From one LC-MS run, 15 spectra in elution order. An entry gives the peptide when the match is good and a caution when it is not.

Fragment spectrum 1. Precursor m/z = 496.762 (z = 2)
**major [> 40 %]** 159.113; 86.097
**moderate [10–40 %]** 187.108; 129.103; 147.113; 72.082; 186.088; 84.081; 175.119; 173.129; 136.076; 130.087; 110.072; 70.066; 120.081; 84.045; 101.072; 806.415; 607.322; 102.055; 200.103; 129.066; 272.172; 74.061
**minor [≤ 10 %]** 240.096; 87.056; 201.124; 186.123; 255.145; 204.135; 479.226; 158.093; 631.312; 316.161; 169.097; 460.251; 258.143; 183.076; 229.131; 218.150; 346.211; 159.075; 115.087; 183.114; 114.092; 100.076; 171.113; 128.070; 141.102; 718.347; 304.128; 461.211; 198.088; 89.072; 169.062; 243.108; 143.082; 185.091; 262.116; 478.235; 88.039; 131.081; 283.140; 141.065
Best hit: SVAQFNQAK
Probability: 0.99
Theoretical neutral mass: 991.5087 Da
Intensity explained: 50%
Cleavages seen: 7 of 8
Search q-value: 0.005
Residues the ladder does not order: S1-V2
Identified fragments: y1 at 147.113, y2 at 218.150, y3 at 346.211, y4 at 460.251, y5 at 607.322, y7 at 806.415, b2 at 187.108, b3 at 258.143, y1-H2O at 129.103, y1-NH3 at 130.087, y2-NH3 at 201.124, y6-NH3 at 718.347, b2-H2O at 169.097, a2 at 159.113, imm. V at 72.082, imm. Q-NH3 at 84.045, imm. K-NH3 at 84.081, imm. N at 87.056, imm. Q at 101.072, imm. F at 120.081

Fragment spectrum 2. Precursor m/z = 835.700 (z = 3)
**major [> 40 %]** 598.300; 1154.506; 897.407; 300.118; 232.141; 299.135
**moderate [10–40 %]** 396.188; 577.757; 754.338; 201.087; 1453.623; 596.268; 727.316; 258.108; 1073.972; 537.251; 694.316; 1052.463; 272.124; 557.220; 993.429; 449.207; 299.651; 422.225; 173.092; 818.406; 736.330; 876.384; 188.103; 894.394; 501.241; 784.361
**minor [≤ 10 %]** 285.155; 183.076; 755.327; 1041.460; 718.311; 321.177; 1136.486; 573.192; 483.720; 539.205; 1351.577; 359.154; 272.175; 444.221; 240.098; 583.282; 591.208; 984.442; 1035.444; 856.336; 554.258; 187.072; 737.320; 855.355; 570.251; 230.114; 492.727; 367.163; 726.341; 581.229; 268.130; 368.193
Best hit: SAP(ox)SPP(ox)GQP(ox)GQP(ox)GEP(ox)GSP(ox)GEPGPDGR
Probability: 0.65
Alternative assignments: another sequence or form, 0.35
Identified fragments: y2 at 232.141, y4 at 444.221, y5 at 501.241, y6 at 598.300, y6(2+) at 299.651, y8 at 784.361, y9 at 897.407, y9(2+) at 449.207, y10 at 984.442, y10(2+) at 492.727, y11 at 1041.460, y12 at 1154.506, y12(2+) at 577.757, y15 at 1453.623, y15(2+) at 727.316, y18(2+) at 876.384, y22(2+) at 1073.972, b3 at 272.124, b4 at 359.154, b8 at 754.338, b11 at 1052.463, b14 at 1351.577, y10-H2O(2+) at 483.720, y12-H2O at 1136.486, y15-H2O(2+) at 718.311, b8-H2O at 736.330, b8-NH3 at 737.320, b11-NH3 at 1035.444, a8 at 726.341, int(P(ox)S-CO) at 173.092, int(P(ox)S-H2O) at 183.076, int(GE) at 187.072, int(P(ox)S) at 201.087, int(P(ox)GS-H2O) at 240.098, int(P(ox)GS) at 258.108, int(PP(ox)G) at 268.130, int(P(ox)GQ) at 299.135, int(P(ox)GE) at 300.118, int(PGPD) at 367.163, int(PP(ox)GQ) at 396.188, int(P(ox)GEP(ox)GS) at 557.220, int(P(ox)SPP(ox)GQ) at 596.268

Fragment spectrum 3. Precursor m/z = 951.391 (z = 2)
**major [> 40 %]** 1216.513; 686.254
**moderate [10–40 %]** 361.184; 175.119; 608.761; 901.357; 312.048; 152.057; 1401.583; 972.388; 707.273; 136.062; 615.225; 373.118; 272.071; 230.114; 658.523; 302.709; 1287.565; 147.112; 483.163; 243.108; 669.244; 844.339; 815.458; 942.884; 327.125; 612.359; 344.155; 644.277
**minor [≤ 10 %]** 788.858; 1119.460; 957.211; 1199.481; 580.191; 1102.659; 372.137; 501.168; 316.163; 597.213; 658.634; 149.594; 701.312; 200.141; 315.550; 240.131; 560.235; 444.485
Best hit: C(cam)Q(-nh3)TQNAPFAGHAC(cam)DGER
Probability: 0.65
Alternative assignments: C(cam)QTQ(-nh3)NAPFAGHAC(cam)DGER, 0.10; another sequence or form, 0.25
Identified fragments (first sequence): y1 at 175.119, y3 at 361.184, y6 at 707.273, y7 at 844.339, y8 at 901.357, y9 at 972.388, y10 at 1119.460, y10(2+) at 560.235, y11 at 1216.513, y11(2+) at 608.761, y12 at 1287.565, y12(2+) at 644.277, y13 at 1401.583, y13(2+) at 701.312, b2 at 272.071, b3 at 373.118, b4 at 501.168, b5 at 615.225, b6 at 686.254, y3-NH3 at 344.155, y11-NH3 at 1199.481, b4-H2O at 483.163, b5-H2O at 597.213, precursor-NH3(2+) at 942.884, int(TQ) at 230.114, int(QN) at 243.108, int(APF) at 316.163

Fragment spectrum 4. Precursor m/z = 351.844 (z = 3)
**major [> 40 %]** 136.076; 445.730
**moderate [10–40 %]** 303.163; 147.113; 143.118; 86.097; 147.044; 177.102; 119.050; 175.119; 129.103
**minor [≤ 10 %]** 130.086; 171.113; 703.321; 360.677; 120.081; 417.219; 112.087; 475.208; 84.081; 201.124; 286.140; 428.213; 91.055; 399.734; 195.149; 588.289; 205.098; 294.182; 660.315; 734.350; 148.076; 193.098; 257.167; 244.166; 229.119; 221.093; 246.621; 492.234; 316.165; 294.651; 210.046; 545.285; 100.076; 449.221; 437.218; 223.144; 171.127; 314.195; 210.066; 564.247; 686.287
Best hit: unknown

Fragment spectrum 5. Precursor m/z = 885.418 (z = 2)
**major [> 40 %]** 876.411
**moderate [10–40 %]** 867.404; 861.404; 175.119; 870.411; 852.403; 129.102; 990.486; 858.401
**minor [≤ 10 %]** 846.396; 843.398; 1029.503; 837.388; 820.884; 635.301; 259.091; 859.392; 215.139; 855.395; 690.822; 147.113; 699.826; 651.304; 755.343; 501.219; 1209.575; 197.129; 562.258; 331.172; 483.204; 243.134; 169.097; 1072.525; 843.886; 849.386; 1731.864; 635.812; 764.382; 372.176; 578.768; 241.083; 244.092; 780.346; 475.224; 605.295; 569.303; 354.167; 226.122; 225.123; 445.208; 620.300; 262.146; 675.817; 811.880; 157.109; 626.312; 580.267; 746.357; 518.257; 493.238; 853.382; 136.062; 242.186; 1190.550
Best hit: no confident match

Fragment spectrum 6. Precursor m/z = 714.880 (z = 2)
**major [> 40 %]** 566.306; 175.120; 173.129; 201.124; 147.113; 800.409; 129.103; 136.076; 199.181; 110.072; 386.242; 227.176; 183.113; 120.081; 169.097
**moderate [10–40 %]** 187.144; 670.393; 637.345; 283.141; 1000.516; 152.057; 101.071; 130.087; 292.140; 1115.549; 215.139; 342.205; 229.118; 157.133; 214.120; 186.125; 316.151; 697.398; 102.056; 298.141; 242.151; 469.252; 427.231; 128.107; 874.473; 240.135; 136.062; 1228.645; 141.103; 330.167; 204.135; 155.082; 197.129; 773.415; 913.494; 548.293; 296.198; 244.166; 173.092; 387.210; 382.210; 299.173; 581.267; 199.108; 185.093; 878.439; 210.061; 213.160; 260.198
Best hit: VTLDSLYAPH(cam)AGK
Probability: 0.75
Alternative assignments: another sequence or form, 0.25
Identified fragments: y1 at 147.113, y2 at 204.135, y4 at 469.252, y5 at 566.306, y6 at 637.345, y7 at 800.409, y8 at 913.494, y9 at 1000.516, y10 at 1115.549, y11 at 1228.645, b2 at 201.124, y1-H2O at 129.103, y1-NH3 at 130.087, y2-H2O at 186.125, b2-H2O at 183.113, b3-H2O at 296.198, a2 at 173.129, int(LDS-H2O) at 298.141, int(LDS) at 316.151, int(TLD) at 330.167, imm. H at 110.072, imm. Y at 136.076

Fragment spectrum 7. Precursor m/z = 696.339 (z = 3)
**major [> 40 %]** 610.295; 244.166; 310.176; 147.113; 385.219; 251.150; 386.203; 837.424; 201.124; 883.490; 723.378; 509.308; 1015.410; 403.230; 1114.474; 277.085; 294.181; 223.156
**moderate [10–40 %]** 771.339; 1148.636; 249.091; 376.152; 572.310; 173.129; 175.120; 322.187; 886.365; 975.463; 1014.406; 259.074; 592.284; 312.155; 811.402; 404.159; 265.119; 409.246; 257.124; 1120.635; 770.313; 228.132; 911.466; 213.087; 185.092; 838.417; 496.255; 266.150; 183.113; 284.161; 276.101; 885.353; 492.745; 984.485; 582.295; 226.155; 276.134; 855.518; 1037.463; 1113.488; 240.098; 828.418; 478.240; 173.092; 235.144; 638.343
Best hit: HLGSTNLNFQM(ox)QQYVYK
Probability: 0.99
Theoretical neutral mass: 2085.9942 Da
Intensity explained: 35%
Cleavages seen: 12 of 16
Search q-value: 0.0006
Residues the ladder does not order: H1-L2, G3-T5
Identified fragments: y1 at 147.113, y2 at 310.176, y3 at 409.246, y4 at 572.310, y6 at 828.418, y7 at 975.463, b2 at 251.150, b5 at 496.255, b6 at 610.295, b7 at 723.378, b8 at 837.424, b9 at 984.485, b9(2+) at 492.745, y6-NH3 at 811.402, y7-CH4SO at 911.466, b5-H2O at 478.240, b6-H2O at 592.284, a2 at 223.156, int(QM(ox)Q) at 404.159

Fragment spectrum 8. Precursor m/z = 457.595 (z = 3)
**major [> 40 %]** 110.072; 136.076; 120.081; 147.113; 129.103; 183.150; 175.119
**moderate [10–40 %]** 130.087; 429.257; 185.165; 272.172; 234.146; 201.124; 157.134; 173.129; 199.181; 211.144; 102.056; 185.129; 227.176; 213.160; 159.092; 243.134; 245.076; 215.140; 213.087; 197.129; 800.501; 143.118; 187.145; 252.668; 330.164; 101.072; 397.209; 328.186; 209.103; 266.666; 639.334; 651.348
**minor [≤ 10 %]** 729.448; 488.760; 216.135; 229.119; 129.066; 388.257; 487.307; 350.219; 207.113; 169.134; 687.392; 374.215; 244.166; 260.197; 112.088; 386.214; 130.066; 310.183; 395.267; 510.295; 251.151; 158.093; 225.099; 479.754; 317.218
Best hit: PILAHSIELYSK
Probability: 0.99
Theoretical neutral mass: 1369.7606 Da
Intensity explained: 44%
Cleavages seen: 9 of 11
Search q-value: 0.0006
Residues the ladder does not order: P1-I2, L3-A4
Identified fragments: y1 at 147.113, y2 at 234.146, y3 at 397.209, y4 at 510.295, y5 at 639.334, y8(2+) at 488.760, b2 at 211.144, b4 at 395.267, b5(2+) at 266.666, b6(2+) at 310.183, y1-H2O at 129.103, y1-NH3 at 130.087, y2-H2O at 216.135, y8-H2O(2+) at 479.754, a2 at 183.150, imm. E at 102.056, imm. H at 110.072, imm. Y at 136.076

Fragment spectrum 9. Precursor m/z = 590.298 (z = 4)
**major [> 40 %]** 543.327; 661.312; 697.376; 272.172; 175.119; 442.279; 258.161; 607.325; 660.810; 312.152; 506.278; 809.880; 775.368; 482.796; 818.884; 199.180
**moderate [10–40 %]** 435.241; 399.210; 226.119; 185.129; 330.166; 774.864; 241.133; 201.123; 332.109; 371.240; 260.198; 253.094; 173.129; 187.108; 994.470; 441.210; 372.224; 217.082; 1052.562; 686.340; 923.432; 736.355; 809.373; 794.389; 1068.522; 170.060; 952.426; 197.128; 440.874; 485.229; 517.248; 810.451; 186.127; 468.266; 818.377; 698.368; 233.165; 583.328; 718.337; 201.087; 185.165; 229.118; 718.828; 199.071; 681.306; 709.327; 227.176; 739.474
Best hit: IFERDHGNVHDLDSLTALM(ox)R with an M+3 precursor
Probability: 0.90
Theoretical neutral mass: 2354.1437 Da
Intensity explained: 41%
Cleavages seen: 9 of 19
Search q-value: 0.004
Residues the ladder does not order: I1-N8, H10-D11, L12-D13, L18-M19
Identified fragments: y1 at 175.119, y3 at 435.241, y4 at 506.278, y5 at 607.325, b8(2+) at 485.229, b9 at 1068.522, b11(2+) at 660.810, b11(3+) at 440.874, b13(2+) at 774.864, b14(2+) at 818.377, y3-CH4SO at 371.240, y4-CH4SO at 442.279, y5-CH4SO at 543.327, b8-NH3 at 952.426, b14-H2O(2+) at 809.373, b14-NH3(2+) at 809.880, a2 at 233.165, b11(3+) M+1 at 441.210, b11(2+) M+1 at 661.312, b13(2+) M+1 at 775.368, b14(2+) M+1 at 818.884

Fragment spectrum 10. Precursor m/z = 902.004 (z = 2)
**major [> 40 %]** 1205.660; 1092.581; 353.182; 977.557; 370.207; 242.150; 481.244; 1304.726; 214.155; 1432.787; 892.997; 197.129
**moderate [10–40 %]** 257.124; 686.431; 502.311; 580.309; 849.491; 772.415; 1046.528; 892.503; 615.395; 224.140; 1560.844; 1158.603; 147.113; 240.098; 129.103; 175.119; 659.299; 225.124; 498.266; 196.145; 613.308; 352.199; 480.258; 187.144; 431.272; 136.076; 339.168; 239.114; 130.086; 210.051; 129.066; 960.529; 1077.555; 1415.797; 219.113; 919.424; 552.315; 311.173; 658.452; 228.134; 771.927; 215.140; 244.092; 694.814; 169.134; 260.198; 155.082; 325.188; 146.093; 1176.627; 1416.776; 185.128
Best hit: QLQQVLDQYALAQRK with an M+1 precursor
Probability: 0.99
Theoretical neutral mass: 1800.9846 Da
Intensity explained: 71%
Cleavages seen: 12 of 14
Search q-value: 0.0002
Residues the ladder does not order: Q1-L2, Q13-R14
Identified fragments: y1 at 147.113, y3 at 431.272, y4 at 502.311, y5 at 615.395, y6 at 686.431, y7 at 849.491, y8 at 977.557, y9 at 1092.581, y10 at 1205.660, y11 at 1304.726, y12 at 1432.787, y13 at 1560.844, b2 at 242.150, b3 at 370.207, b4 at 498.266, y1-H2O at 129.103, y1-NH3 at 130.086, y8-NH3 at 960.529, y13-H2O(2+) at 771.927, y13-NH3(2+) at 772.415, b2-H2O at 224.140, b2-NH3 at 225.124, b3-H2O at 352.199, b3-NH3 at 353.182, b4-H2O at 480.258, b4-NH3 at 481.244, b5-NH3 at 580.309, a2 at 214.155, precursor-H2O(2+) at 892.503, precursor-NH3(2+) at 892.997, int(AL) at 185.128, int(QV) at 228.134, int(DQ) at 244.092, int(QQ) at 257.124, imm. Y at 136.076

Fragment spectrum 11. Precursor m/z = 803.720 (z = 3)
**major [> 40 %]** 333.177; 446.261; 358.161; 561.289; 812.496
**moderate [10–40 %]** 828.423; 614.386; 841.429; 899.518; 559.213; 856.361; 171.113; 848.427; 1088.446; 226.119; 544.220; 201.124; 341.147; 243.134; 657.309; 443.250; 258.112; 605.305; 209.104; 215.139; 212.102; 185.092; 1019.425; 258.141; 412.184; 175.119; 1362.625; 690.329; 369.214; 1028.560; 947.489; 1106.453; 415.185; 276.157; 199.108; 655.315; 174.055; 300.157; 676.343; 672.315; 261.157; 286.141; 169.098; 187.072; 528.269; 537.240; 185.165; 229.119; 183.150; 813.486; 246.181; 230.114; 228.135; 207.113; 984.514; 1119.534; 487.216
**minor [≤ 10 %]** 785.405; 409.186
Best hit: AHAEQTW(diox)YSFQESPTPSAIVK
Probability: 0.90
Theoretical neutral mass: 2408.1285 Da
Intensity explained: 19%
Cleavages seen: 11 of 20
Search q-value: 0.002
Residues the ladder does not order: A1-H2, A3-E4, T6-W7, F10-Q11, P14-T15, P16-I19, V20-K21
Identified fragments: y2 at 246.181, y6 at 614.386, y8 at 812.496, y9 at 899.518, y10 at 1028.560, b2 at 209.104, b4 at 409.186, b5 at 537.240, b7 at 856.361, b8 at 1019.425, b9 at 1106.453, b9-H2O at 1088.446

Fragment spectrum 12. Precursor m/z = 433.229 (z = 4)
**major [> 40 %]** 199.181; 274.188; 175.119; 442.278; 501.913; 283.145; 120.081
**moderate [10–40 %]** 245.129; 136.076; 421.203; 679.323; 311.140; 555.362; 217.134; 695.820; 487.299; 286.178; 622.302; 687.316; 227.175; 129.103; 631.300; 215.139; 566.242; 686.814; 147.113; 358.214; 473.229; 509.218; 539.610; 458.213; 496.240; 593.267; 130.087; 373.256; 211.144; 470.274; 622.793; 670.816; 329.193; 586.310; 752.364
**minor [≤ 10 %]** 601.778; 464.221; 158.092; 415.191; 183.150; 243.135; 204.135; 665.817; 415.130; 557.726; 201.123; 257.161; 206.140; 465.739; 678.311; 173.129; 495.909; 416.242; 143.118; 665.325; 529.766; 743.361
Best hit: LILEVSQHLGDNVVR and a calcium ion in place of two protons (+37.947 Da), position not fixed by the fragments
Probability: 0.90
Identified fragments: y1 at 175.119, y2 at 274.188, y3 at 373.256, y4 at 487.299, y11(2+) at 631.300, y11(3+) at 421.203, y12(2+) at 695.820, y12(3+) at 464.221, y13(2+) at 752.364, y13(3+) at 501.913, y14(3+) at 539.610, b2 at 227.175, b11(2+) at 622.302, b12(2+) at 679.323, y1-NH3 at 158.092, y2-NH3 at 257.161, y4-NH3 at 470.274, y11-NH3(2+) at 622.793, y12-H2O(2+) at 686.814, y12-NH3(2+) at 687.316, y13-H2O(2+) at 743.361, b12-NH3(2+) at 670.816, a2 at 199.181, int(LE-CO) at 215.139, int(LE) at 243.135

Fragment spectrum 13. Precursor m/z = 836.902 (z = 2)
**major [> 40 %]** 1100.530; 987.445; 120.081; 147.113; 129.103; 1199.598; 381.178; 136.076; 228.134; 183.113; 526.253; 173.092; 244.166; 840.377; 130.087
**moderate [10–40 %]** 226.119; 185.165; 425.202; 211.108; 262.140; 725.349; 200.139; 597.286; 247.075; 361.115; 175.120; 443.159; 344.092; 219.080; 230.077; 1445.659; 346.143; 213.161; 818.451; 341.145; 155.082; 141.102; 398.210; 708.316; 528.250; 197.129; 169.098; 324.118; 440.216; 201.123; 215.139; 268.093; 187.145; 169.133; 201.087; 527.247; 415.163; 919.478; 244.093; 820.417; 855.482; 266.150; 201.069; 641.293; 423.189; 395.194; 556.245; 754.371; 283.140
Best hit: LNN(deam)MVLFDQATYDK
Probability: 0.98
Theoretical neutral mass: 1671.7814 Da
Intensity explained: 61%
Cleavages seen: 11 of 13
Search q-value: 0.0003
Residues the ladder does not order: L1-N2, N3-M4
Identified fragments: y1 at 147.113, y2 at 262.140, y3 at 425.202, y4 at 526.253, y5 at 597.286, y6 at 725.349, y7 at 840.377, y8 at 987.445, y9 at 1100.530, y10 at 1199.598, y12 at 1445.659, b2 at 228.134, y1-H2O at 129.103, y1-NH3 at 130.087, y6-NH3 at 708.316, b2-NH3 at 211.108, b5-NH3 at 556.245, a2 at 200.139, int(AT-H2O) at 155.082, int(AT) at 173.092, int(VL-CO) at 185.165, int(VL) at 213.161, int(N(deam)M-CO) at 219.080, int(NN(deam)) at 230.077, int(DQ) at 244.093, int(N(deam)M) at 247.075, int(N(deam)MV) at 346.143, int(NN(deam)M) at 361.115, imm. F at 120.081, imm. Y at 136.076

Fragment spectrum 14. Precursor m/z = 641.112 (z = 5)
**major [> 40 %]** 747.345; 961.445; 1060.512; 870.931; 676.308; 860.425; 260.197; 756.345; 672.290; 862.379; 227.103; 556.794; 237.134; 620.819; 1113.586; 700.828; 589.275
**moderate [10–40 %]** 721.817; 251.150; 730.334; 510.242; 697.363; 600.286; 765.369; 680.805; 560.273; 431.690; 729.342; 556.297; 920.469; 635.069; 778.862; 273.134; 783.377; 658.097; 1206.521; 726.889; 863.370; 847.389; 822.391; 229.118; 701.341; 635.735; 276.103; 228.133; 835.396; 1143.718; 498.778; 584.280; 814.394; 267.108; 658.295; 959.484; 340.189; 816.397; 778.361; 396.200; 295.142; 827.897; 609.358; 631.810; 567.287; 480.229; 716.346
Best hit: ANWEHLEDDLHVLVQC(cam)EDTENRVHIK with an M+2 precursor
Probability: 0.90
Theoretical neutral mass: 3198.5153 Da
Intensity explained: 38%
Cleavages seen: 10 of 25
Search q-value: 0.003
Residues the ladder does not order: A1-D9, L10-H11, T19-H24, I25-K26
Identified fragments: y2 at 260.197, y8(2+) at 498.778, y9(2+) at 556.297, y10(2+) at 620.819, y11(2+) at 700.828, y12(3+) at 510.242, y13(2+) at 814.394, y14(2+) at 870.931, y15(2+) at 920.469, y17(3+) at 697.363, b11(2+) at 680.805, b12(2+) at 730.334, y12-NH3(2+) at 756.345, b7-H2O at 862.379, b7-NH3 at 863.370, b7-H2O(2+) at 431.690, b10-NH3 at 1206.521, b11-NH3(2+) at 672.290, b12-NH3(2+) at 721.817, b13-NH3(2+) at 778.361, b14-NH3(2+) at 827.897, y9(2+) M+1 at 556.794, b13-NH3(2+) M+1 at 778.862

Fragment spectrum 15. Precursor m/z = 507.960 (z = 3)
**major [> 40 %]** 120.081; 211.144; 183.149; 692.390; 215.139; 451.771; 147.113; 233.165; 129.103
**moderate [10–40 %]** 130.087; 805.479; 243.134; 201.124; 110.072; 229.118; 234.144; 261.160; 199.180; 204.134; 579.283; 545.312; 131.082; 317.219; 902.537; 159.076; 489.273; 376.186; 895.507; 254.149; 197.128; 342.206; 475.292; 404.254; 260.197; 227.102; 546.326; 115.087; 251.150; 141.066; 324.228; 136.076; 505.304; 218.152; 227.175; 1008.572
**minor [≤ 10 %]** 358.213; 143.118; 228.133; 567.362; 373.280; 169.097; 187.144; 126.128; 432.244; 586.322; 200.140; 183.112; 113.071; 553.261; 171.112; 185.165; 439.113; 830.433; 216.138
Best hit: GTIEILNDVH(cam)LIK
Probability: 0.75
Alternative assignments: another sequence or form, 0.25
Identified fragments: y1 at 147.113, y2 at 260.197, y3 at 373.280, y3(2+) at 187.144, y4 at 567.362, y7 at 895.507, b2 at 159.076, y1-H2O at 129.103, y1-NH3 at 130.087, b2-H2O at 141.066, b3-H2O at 254.149, a2 at 131.082, imm. H at 110.072

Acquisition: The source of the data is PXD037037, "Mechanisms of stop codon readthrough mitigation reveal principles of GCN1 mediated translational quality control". Species listed for the study: Caenorhabditis elegans and Homo sapiens. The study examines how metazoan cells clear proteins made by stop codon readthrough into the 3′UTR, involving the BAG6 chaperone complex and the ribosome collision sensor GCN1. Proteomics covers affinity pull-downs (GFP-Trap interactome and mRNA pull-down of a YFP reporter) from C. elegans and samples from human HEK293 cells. Proteolysis: trypsin. Setup: Q Exactive HF, HCD.